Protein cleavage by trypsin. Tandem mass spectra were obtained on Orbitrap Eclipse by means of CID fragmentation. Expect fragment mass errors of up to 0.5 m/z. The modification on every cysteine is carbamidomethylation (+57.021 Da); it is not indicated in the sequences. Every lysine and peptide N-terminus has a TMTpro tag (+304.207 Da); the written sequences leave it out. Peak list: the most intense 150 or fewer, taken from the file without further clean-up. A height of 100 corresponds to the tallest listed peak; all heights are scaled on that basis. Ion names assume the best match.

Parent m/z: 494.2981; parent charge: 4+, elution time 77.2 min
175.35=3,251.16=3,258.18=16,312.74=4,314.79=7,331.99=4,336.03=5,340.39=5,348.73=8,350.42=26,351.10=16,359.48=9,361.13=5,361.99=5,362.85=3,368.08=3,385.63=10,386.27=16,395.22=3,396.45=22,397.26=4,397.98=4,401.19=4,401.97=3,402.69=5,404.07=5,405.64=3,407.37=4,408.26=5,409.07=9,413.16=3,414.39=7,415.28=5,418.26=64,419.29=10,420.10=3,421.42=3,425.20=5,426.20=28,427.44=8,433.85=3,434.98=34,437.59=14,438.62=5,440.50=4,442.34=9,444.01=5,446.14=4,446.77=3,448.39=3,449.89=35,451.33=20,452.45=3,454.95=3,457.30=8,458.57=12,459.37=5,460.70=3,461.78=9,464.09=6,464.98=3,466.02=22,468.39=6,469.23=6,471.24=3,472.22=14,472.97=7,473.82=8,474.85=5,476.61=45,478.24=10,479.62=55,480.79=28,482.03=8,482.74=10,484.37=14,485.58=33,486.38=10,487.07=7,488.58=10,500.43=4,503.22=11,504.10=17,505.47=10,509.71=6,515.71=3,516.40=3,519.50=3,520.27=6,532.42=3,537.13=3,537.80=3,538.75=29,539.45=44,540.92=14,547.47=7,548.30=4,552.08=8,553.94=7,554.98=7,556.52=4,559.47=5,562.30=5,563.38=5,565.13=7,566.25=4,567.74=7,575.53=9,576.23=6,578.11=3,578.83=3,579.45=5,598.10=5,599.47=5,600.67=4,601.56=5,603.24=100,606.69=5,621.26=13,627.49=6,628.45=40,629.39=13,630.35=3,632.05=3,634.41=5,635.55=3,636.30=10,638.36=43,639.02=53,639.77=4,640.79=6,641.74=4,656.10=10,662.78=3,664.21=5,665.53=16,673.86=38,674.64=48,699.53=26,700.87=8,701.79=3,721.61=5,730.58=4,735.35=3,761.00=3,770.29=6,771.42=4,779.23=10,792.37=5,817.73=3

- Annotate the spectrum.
  603.24 → y10^2+
418.26 → b1
476.61 → b7-H2O^2+
638.36 → y11^2+
628.45 → b3
673.86 → y12^2+
449.89 → y12^3+ or b6^2+
434.98 → y7^2+
485.58 → b7^2+
538.75 → y9^2+
699.53 → b4
629.39 → b3 iso1
503.22 → y8^2+ or b11^3+
419.29 → b1 iso1
779.23 → y14^2+
468.39 → y4

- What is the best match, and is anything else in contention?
  LPLAAQAHPFRPPVR [very strong, 99%]

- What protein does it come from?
  Inter alpha-trypsin inhibitor, heavy chain 4 (Itih4, A6X935), residues 618 to 632.

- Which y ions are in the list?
  y4, y7, y9, y10, y11, y12 and y14.

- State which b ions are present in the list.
  b1, b3, b4 and b7.

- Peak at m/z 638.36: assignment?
  What appears at m/z 638.36 is y11^2+, namely the last 11 residues (AQAHPFRPPVR), charge 2+.